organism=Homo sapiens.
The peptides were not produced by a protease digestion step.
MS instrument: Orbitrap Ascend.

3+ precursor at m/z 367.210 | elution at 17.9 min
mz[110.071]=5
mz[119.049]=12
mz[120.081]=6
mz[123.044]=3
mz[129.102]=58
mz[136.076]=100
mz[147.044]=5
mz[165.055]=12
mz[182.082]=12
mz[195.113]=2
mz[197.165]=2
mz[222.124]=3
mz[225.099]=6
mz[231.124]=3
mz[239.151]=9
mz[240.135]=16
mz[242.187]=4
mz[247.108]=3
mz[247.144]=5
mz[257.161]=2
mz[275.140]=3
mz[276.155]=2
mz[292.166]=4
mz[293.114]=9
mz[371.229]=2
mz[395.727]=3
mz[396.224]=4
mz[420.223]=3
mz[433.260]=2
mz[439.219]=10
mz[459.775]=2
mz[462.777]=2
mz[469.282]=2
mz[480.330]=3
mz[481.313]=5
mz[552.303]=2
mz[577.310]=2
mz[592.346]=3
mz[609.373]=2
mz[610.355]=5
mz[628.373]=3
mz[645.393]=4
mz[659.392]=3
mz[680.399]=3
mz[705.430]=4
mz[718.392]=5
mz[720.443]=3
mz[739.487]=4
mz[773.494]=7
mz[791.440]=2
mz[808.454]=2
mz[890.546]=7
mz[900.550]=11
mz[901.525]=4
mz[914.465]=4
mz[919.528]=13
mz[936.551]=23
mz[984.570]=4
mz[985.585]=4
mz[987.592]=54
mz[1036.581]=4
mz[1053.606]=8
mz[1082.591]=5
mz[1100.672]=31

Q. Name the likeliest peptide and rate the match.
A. YKQKIKEY, 99%

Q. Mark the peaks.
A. 136.076 -> Imm-Y, 936.551 -> y7, 919.528 -> y7-NH3, 182.082 -> y1, 439.219 -> y3, 293.114 -> y2-H2O, 292.166 -> b2, 420.223 -> b3, 680.399 -> y5, 395.727 -> y6-H2O 2+, 275.140 -> b2-NH3, 552.303 -> y4, 808.454 -> y6, 459.775 -> b7 2+, 371.229 -> int. IKE